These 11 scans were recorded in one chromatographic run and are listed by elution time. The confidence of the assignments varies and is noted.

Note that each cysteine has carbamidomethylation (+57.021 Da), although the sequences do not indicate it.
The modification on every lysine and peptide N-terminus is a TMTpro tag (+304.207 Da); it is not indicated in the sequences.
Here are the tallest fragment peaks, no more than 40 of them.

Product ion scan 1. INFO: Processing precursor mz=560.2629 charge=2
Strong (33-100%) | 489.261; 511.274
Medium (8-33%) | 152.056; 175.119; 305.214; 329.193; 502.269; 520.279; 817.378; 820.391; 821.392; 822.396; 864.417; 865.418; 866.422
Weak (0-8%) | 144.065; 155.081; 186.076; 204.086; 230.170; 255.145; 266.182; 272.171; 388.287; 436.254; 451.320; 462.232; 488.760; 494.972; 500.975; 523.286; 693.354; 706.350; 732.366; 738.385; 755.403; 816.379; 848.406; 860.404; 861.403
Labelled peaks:
175.119  y1
272.171  y2
329.193  y3
436.254  b1
523.286  b2
255.145  y2-NH3
693.354  b4-H3PO4
511.274  parent-H3PO4++
305.214  tag ion
Match: MSTS(+79.97)GPR
Confidence: possible, 55%
Alternative assignments: MST(+79.97)SGPR (possible, 40%)
Same sequence; the site is what is uncertain.

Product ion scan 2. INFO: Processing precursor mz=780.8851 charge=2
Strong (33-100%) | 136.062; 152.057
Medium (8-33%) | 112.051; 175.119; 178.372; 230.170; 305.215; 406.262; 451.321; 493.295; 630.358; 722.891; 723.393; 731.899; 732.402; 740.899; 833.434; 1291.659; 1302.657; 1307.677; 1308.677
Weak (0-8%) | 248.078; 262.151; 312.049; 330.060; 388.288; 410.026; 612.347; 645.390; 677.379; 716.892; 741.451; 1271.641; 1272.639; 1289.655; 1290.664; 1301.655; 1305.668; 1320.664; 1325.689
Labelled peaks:
175.119  y1
262.151  y2
630.358  y6
406.262  b1
493.295  b2
677.379  b4
612.347  y6-H2O
833.434  b6-H3PO4
731.899  parent-H3PO4++
305.215  tag ion
732.402  parent-H3PO4++ 13C
Match: TSPSSS(+79.97)PASLSR
Confidence: probable, 85%
Alternative assignments: TSPSS(+79.97)SPASLSR (unlikely, 10%)
Same sequence; the site is what is uncertain.

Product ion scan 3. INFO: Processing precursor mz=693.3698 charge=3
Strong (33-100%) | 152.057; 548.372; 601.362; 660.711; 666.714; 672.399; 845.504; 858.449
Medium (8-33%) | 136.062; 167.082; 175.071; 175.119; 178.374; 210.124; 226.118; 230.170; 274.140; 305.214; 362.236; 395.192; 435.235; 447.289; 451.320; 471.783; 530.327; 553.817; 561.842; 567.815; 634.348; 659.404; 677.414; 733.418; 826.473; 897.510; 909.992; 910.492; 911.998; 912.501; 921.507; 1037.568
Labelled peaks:
451.320  y1
548.372  y2
677.414  y3
845.504  y5
471.783  y6++
362.236  b1
530.327  b3
601.362  b4
672.399  b5
826.473  b7
897.510  b8
659.404  y3-H2O
1037.568  b10-H3PO4
226.118  int(APG)
395.192  int(PPAE)
305.214  tag ion
Match: GPAAAPGAAS(+79.97)PPAEPK selected as M+1
Confidence: probable, 90%

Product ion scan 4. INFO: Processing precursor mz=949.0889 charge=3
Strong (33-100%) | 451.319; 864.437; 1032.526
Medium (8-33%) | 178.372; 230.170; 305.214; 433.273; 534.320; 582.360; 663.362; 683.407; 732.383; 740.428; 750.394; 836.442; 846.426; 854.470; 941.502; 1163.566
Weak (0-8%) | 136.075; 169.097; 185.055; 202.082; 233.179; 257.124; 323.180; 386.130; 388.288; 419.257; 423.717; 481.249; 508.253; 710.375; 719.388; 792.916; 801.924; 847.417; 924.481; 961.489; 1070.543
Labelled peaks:
451.319  y1
582.360  y2
683.407  y3
740.428  y4
854.470  y5
941.502  y6
1070.543  y7
433.273  b1
534.320  b2
663.362  b3
750.394  b4
864.437  b5
961.489  b6
1032.526  b7
1163.566  b8
924.481  y6-NH3
732.383  b4-H2O
846.426  b5-H2O
847.417  b5-NH3
836.442  a5
169.097  int(PA)
202.082  int(SN)
305.214  tag ion
Match: QTESNPAMSNS(+79.97)DEESNGTMK
Confidence: possible, 60%
Alternative assignments: QTESNPAMS(+79.97)NSDEESNGTMK (possible, 40%)
Same sequence; the site is what is uncertain.

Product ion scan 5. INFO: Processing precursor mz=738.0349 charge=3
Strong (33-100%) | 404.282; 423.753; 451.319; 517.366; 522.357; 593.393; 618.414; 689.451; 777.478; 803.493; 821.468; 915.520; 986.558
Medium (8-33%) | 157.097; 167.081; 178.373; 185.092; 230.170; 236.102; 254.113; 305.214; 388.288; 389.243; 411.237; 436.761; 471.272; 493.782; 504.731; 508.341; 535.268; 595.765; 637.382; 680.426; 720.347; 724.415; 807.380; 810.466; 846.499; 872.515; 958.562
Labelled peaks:
451.319  y1
522.357  y2
593.393  y3
680.426  y4
777.478  y5
389.243  y5++
404.282  b1
517.366  b2
618.414  b3
689.451  b4
803.493  b5
846.499  y6-H3PO4
423.753  y6-H3PO4++
872.515  b6-H3PO4
986.558  b7-H3PO4
157.097  int(PS-CO)
167.081  int(PS-H2O)
185.092  int(PS)
305.214  tag ion
Match: VLTANS(+79.97)NPSS(+79.97)PSAAK
Confidence: probable, 95%

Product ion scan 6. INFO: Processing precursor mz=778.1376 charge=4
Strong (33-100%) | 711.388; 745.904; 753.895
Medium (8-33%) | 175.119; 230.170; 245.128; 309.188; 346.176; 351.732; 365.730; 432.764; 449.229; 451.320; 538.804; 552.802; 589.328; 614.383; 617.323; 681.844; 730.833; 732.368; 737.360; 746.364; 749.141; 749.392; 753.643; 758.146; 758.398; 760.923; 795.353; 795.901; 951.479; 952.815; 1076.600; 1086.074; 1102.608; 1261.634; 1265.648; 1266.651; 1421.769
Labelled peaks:
175.119  y1
432.764  y4++
1076.600  y6
538.804  y6++
589.328  y7++
1421.769  y9
711.388  y9++
760.923  y10++
732.368  y16+++
730.833  b10++
795.353  b11++
309.188  b3-H3PO4++
365.730  b4-H3PO4++
449.229  b5-H2O++
552.802  b8-H3PO4++
617.323  b9-H3PO4++
681.844  b10-H3PO4++
746.364  b11-H3PO4++
795.901  b12-H3PO4++
753.643  parent-H3PO4++++
245.128  int(PF)
346.176  int(PFT)
753.895  parent-H3PO4++++ 13C
Match: RSS(+79.97)ISGTEEEEVPFTPDEQKR
Confidence: possible, 60%
Alternative assignments: RS(+79.97)SISGTEEEEVPFTPDEQKR (possible, 40%)
Same sequence; the site is what is uncertain.

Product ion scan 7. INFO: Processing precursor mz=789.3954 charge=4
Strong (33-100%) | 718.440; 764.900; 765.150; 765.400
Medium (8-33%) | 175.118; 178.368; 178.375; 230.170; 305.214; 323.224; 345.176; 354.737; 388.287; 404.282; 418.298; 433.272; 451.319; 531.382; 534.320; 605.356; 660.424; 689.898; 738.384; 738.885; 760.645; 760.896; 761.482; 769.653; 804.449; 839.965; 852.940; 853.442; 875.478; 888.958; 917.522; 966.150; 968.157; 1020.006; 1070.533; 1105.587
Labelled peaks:
175.118  y1
354.737  y3++
418.298  b1
531.382  b2
660.424  b3
917.522  b5
875.478  y13-H3PO4++
1020.006  y15-H3PO4++
1070.533  y16-H3PO4++
764.900  parent-H3PO4++++
305.214  tag ion
765.150  parent-H3PO4++++ 13C
765.400  parent-H3PO4++++ 13C2
Match: LLEEQTCEAASETRS(+79.97)IEDKTR
Confidence: possible, 40%
Alternative assignments: LLEEQTCEAAS(+79.97)ETRSIEDKTR (unlikely, 35%); LLEEQTCEAASET(+79.97)RSIEDKTR (unlikely, 15%)
Same sequence; the site is what is uncertain.

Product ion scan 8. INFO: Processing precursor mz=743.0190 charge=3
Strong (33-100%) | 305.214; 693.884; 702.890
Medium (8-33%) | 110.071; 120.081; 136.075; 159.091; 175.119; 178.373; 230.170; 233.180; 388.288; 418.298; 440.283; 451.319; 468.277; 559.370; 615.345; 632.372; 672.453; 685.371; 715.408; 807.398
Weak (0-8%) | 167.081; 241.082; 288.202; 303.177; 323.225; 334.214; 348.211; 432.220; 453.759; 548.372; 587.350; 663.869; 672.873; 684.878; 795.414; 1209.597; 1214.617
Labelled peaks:
175.119  y1
303.177  y2
432.220  y3
807.398  y6
418.298  b1
120.081  imm(F)
305.214  tag ion
Match: LSTSS(+79.97)SISSADLFDEQR
Confidence: unlikely, 15%
Alternative assignments: LSTSSS(+79.97)ISSADLFDEQR (unlikely, 15%); LSTS(+79.97)SSISSADLFDEQR (unlikely, 15%); LS(+79.97)TSSSISSADLFDEQR (unlikely, 15%)
Same sequence; the site is what is uncertain.

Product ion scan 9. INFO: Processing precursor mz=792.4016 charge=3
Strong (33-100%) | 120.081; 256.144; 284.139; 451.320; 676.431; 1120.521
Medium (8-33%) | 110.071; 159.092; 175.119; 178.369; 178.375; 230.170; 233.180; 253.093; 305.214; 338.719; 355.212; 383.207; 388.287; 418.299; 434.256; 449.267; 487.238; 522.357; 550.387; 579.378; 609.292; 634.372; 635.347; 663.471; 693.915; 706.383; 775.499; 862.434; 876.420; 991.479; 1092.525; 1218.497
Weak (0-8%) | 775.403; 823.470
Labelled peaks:
451.320  y1
522.357  y2
579.378  y3
676.431  y4
338.719  y4++
775.499  y5
449.267  b2
635.347  b3
706.383  b4
1218.497  b8
775.403  b5-H3PO4
862.434  b6-H3PO4
991.479  b7-H3PO4
1120.521  b8-H3PO4
256.144  int(PW-CO)
284.139  int(PW)
383.207  int(PWV)
159.092  imm(W)
305.214  tag ion
Match: GSWAS(+79.97)SEEPWVVPGAK
Confidence: likely, 65%
Alternative assignments: GSWASS(+79.97)EEPWVVPGAK (unlikely, 35%)
Same sequence; the site is what is uncertain.

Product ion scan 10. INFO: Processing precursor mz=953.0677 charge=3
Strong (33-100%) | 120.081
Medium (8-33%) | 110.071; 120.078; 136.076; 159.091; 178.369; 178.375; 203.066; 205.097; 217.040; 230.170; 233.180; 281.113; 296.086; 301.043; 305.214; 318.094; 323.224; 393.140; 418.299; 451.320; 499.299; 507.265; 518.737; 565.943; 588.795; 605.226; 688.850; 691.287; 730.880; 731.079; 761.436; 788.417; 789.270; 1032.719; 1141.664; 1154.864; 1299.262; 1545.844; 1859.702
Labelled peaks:
301.043  y2
789.270  y6
418.299  b1
761.436  b4
507.265  b6++
588.795  b7++
203.066  y2-H3PO4
318.094  y3-H3PO4
691.287  y6-H3PO4
110.071  imm(H)
136.076  imm(Y)
159.091  imm(W)
305.214  tag ion
Match: LLDDHDYGSWGNYNNPLYDDS(+79.97)
Confidence: likely, 75%
Alternative assignments: LLDDHDYGSWGNYNNPLY(+79.97)DDS (unlikely, 5%)
Same sequence; the site is what is uncertain.

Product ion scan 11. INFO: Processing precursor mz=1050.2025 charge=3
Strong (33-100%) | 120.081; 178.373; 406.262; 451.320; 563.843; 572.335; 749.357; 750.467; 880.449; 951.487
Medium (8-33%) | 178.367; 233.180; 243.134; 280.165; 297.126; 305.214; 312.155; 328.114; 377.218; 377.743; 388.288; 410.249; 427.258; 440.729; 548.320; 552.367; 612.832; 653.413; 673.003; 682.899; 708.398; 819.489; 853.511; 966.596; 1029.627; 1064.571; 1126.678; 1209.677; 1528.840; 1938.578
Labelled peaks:
451.320  y1
552.367  y2
653.413  y3
750.467  y4
612.832  y8++
406.262  b1
880.449  b5
951.487  b6
1064.571  b7
819.489  y5-H3PO4
410.249  y5-H3PO4++
1029.627  y7-H3PO4
1126.678  y8-H3PO4
563.843  y8-H3PO4++
572.335  b3-H3PO4
749.357  b4-H2O
853.511  b6-H3PO4
966.596  b7-H3PO4
243.134  int(LE)
427.258  int(LALE)
305.214  tag ion
Match: TPS(+79.97)PLALEDTVELSSPPLS(+79.97)PTTK
Confidence: confident, 98%
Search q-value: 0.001

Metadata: The sample was sourced from Mus musculus. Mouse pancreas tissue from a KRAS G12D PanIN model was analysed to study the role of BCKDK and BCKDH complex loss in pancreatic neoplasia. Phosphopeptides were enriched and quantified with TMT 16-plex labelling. Experimental condition: material: pancreas tissue; extract: phosphopeptide enrichment (Fe-NTA). Digestion was done with trypsin. Setup: Orbitrap Fusion Lumos, HCD.